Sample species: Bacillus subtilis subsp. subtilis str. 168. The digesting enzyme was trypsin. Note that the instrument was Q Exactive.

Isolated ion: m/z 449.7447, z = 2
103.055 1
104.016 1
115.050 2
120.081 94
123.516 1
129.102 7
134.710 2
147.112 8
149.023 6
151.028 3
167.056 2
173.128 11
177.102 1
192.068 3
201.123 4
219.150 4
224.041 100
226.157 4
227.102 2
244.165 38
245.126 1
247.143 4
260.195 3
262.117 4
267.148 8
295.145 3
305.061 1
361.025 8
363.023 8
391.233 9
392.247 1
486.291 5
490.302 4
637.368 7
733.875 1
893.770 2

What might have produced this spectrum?
GGFFVFPK
Match confidence: very strong

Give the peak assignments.
115.050 (b2); 120.081 (imm(F)); 129.102 (y1-H2O); 147.112 (y1); 219.150 (int(FV-CO)); 226.157 (y2-H2O); 244.165 (y2); 245.126 (int(FP)); 247.143 (int(FV)); 262.117 (b3); 267.148 (int(FF-CO)); 295.145 (int(FF)); 391.233 (y3); 490.302 (y4); 637.368 (y5)